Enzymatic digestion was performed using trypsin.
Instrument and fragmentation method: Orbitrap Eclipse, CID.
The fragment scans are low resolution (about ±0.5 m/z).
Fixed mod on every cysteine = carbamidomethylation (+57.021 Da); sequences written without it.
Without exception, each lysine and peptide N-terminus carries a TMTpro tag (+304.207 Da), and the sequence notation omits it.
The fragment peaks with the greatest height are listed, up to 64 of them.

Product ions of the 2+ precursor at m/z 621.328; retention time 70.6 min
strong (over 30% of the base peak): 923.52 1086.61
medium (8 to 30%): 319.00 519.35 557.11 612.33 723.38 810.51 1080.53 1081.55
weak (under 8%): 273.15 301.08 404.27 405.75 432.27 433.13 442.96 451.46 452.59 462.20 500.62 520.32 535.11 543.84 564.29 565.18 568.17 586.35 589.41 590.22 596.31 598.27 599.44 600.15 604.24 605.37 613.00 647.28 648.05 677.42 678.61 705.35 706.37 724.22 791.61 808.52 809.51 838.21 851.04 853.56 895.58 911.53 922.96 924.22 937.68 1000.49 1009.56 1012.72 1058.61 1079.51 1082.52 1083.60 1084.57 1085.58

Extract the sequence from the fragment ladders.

Taking the precursor at m/z 621.328 with its charge of 2+, we get a neutral mass of 1240.641 Da.

The y series is read from the C-terminus and starts from water plus a proton (19.018):
y2 319.00: +299.98 = a gap, perhaps H + Y, or N + W
y3 432.27: +113.27 = L/I
y5 723.38: +291.11 = a gap, perhaps C(+57.02) + M, or Q + Y
How far from the last y ion to MH+? 518.27 = a gap, perhaps D + V, or L/I + T, after taking off the terminal +304.21

b series, reading in from the N-terminus, initial value a proton (1.007):
b1 404.27: +403.26 = V with the terminal +304.21
b2 519.35: +115.08 = D
b3 647.28: +127.93 = Q
b4 810.51: +163.23 = Y
b5 923.52: +113.01 = L/I
b6 1086.61: +163.09 = Y
Spacing between the final b ion and MH+ minus water: 137.03 = H

This spectrum was matched to VDQYLYH, which has a computed mass of 1240.641 Da. The mass differences alone cannot distinguish L from I.

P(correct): 99%
Peak identities: [(319.00, "y2"), (432.27, "y3"), (723.38, "y5"), (404.27, "b1"), (519.35, "b2"), (647.28, "b3"), (810.51, "b4"), (923.52, "b5"), (1086.61, "b6"), (301.08, "y2-H2O"), (705.35, "y5-H2O"), (706.37, "y5-NH3"), (895.58, "a5"), (1058.61, "a6"), (612.33, "prec-H2O(2+)"), (520.32, "b2 13C"), (724.22, "y5 13C")]